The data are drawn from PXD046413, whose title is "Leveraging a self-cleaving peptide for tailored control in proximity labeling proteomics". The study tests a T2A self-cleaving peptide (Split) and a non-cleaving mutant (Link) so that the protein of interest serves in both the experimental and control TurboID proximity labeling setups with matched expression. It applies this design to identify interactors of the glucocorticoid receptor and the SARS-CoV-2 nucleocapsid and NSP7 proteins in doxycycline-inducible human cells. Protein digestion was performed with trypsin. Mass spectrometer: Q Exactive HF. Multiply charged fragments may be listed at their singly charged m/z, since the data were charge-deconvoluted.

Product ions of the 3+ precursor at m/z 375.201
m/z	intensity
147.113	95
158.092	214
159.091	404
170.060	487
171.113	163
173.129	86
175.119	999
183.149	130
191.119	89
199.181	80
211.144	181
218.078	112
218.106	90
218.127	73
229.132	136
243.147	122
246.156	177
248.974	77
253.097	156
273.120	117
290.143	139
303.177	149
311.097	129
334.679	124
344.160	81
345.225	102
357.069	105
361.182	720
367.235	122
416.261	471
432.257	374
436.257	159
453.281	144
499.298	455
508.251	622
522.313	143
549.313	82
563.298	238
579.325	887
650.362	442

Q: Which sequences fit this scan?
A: NKPLYFADR
Reliability: 99%
Could also be: none in contention

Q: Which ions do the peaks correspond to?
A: y(1)-NH3 (158.092), y(1) (175.119), b(2) (243.147), y(2)-NH3 (273.120), y(2) (290.143), y(3)-NH3 (344.160), y(3) (361.182), b(4)-NH3 (436.257), b(4) (453.281), y(4) (508.251)

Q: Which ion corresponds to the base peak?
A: You are looking at y(1) at m/z 175.119, which corresponds to the last residue (R), charge 1+.

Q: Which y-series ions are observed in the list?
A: y1, y2, y3 and y4.